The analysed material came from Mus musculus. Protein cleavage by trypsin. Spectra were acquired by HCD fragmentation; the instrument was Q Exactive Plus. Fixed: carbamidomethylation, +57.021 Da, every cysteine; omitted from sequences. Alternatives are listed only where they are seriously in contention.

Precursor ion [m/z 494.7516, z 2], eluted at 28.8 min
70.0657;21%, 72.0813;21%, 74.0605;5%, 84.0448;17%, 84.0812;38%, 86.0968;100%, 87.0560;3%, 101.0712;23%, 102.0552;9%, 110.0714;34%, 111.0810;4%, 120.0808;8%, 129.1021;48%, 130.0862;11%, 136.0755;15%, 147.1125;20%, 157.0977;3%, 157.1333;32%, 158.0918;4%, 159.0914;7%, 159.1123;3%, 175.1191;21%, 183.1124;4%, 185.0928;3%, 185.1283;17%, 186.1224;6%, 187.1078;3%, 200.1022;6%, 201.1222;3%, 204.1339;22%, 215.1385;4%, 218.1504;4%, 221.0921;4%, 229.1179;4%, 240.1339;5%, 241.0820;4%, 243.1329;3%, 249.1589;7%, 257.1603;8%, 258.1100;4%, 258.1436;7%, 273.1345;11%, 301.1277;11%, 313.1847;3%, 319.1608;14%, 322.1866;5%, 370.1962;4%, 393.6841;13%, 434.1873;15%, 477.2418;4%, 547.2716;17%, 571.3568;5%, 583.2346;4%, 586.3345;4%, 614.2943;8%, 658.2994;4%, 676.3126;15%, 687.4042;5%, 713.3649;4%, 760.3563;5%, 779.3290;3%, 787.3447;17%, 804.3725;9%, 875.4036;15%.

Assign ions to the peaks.
147.1125 (y1 +K), 204.1339 (y2 +G), 319.1608 (y3 +D), 434.1873 (y4 +D), 547.2716 (y5 +L), 676.3126 (y6 +E), 804.3725 (y7 +Q), 875.4036 (y8 +A), 185.1283 (b2 +LA), 313.1847 (b3 +Q), 129.1021 (y1-H2O), 130.0862 (y1-NH3), 186.1224 (y2-H2O), 187.1078 (y2-NH3), 658.2994 (y6-H2O), 787.3447 (y7-NH3), 393.6841 (y7-H2O++), 157.1333 (a2), 200.1022 (internal-AQ), 201.1222 (internal-LD-CO), 215.1385 (internal-EL-CO), 229.1179 (internal-LD), 243.1329 (internal-EL), 258.1100 (internal-QE), 84.0448 (imm. E-H2O), 84.0812 (imm. K-NH3), 86.0968 (imm. L/I), 101.0712 (imm. Q), 102.0552 (imm. E)

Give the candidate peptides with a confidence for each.
LAQELDDGK, 99%

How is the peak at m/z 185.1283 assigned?
m/z 185.1283 is due to b2, that is, the first 2 residues (LA), charge 1+.